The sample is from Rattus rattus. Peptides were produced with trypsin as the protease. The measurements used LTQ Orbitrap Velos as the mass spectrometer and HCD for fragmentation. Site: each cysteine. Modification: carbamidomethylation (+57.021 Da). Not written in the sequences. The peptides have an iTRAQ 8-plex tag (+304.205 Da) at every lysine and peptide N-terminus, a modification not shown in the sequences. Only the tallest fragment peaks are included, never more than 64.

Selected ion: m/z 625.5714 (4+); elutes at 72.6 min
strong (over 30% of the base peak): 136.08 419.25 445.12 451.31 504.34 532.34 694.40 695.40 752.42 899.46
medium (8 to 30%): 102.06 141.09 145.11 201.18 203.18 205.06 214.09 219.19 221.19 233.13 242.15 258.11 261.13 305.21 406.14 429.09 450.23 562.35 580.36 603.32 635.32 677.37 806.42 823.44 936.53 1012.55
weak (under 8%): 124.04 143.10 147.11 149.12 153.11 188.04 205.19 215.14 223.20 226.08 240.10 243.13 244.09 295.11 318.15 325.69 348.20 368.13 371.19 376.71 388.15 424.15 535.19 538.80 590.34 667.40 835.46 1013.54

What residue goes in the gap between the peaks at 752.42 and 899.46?
The match is methionine (M) with oxidation: gap 147.04, residue mass 147.04.

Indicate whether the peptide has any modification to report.
Yes, it bears oxidation on M5 and oxidation on M10.

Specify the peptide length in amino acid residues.
The peptide is 15 residues long.

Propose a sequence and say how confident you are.
NLYGM[Oxidation]LQEFM[Oxidation]LENEK - almost certain, 99%

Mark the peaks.
y1 = 451.31, y2 = 580.36, y3 = 694.40, y4 = 823.44, y5 = 936.53, b1 = 419.25, b2 = 532.34, b3 = 695.40, b4 = 752.42, b5 = 899.46, b6 = 1012.55, y2-18 = 562.35, y4-17 = 806.42, b5-64 = 835.46, a2 = 504.34, a3 = 667.40, int(GM[Oxidation]) = 205.06, int(LE-28) = 215.14, int(EN-18) = 226.08, int(M[Oxidation]L-28) = 233.13, int(QE-18) = 240.10, int(LQ) = 242.15, int(LE) = 243.13, int(EN) = 244.09, int(QE) = 258.11, int(M[Oxidation]L) = 261.13, int(FM[Oxidation]) = 295.11, int(GM[Oxidation]L) = 318.15, int(YGM[Oxidation]) = 368.13, int(LQE) = 371.19, int(EFM[Oxidation]-18) = 406.14, int(EFM[Oxidation]) = 424.15, imm(E) = 102.06, imm(Y) = 136.08, cleaved tag = 305.21, b6 13C = 1013.54